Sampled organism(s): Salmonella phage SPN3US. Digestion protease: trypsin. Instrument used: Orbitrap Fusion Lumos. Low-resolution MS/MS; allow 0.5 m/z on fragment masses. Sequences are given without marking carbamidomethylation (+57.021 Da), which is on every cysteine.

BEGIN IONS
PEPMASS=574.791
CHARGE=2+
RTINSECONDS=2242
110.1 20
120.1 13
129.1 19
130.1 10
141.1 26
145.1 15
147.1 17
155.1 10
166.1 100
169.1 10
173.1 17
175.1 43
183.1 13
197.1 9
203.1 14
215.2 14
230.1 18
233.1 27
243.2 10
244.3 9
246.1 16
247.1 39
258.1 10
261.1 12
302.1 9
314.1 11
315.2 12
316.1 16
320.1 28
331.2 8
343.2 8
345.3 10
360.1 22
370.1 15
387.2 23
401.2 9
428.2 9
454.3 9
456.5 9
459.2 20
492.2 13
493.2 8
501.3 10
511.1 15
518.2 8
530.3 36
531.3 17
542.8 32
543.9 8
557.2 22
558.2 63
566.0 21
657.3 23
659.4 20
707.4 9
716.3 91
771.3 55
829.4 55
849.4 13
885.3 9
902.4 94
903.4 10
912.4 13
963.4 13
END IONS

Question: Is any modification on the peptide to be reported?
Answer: Yes, the peptide bears oxidation on M3.

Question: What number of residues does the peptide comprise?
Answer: 11 amino acid residues.

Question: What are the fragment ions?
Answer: a2 (145.1), b2-H2O (155.1), b2 (173.1), y1 (175.1), b3-H2O (302.1), b3 (320.1), y3 (360.1), y4 (459.2), y5 (530.3), y5 iso1 (531.3), precursor-H2O(2+) (566.0), y6 (659.4), y7 (716.3), b8-H2O (771.3), y8 (829.4)

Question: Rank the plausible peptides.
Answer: TAM[Oxidation]LGEAVANR (0.99)

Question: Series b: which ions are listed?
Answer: b2 and b3.

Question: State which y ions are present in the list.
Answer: y1, y3, y4, y5, y6, y7 and y8.

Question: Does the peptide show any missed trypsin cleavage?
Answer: No site was missed.

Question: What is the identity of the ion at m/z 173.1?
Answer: The m/z 173.1 peak is b2, meaning the first 2 residues (TA), charge 1+.